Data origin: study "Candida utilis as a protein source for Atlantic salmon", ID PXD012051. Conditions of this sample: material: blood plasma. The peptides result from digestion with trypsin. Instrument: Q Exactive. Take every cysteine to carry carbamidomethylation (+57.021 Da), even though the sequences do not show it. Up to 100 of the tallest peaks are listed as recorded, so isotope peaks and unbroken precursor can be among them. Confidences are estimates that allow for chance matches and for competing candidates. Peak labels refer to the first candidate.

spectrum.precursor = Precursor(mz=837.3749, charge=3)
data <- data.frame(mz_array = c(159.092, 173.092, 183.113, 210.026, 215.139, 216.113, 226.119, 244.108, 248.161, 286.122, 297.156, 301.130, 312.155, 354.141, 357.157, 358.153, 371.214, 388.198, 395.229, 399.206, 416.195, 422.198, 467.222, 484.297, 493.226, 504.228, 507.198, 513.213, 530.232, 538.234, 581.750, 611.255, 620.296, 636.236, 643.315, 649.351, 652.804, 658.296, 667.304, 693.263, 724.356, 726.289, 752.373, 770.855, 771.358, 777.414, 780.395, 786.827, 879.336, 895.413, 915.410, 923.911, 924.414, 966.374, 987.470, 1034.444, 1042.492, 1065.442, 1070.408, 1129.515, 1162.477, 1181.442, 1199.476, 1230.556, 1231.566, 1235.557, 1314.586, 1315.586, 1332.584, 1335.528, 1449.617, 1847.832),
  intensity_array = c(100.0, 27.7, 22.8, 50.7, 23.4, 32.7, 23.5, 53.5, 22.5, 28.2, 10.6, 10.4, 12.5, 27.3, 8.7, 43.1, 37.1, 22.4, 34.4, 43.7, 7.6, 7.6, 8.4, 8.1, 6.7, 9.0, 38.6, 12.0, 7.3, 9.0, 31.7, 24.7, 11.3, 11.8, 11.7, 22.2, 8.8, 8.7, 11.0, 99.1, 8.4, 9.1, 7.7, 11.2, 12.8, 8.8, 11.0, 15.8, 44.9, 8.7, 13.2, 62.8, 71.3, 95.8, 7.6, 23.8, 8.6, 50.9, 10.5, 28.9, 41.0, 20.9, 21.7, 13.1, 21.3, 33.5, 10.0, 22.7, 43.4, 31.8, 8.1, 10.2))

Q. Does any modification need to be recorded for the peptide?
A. No, there is none to report.

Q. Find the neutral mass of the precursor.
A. That works out to 2509.103 Da: (m/z − 1.00728) × 3.

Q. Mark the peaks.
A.
159.092 imm(W)
693.263 y6
966.374 y8
1065.442 y9
879.336 y7
1332.584 b11
1162.477 b9
507.198 y4
1235.557 y11
581.750 b9^2
1034.444 b8
1315.586 b11-NH3
636.236 y5
620.296 int(NRWY)
1314.586 b11-H2O
658.296 b11-NH3^2

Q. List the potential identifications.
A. SPDDNRWYQIGIVSWGEGCDR, probability 99%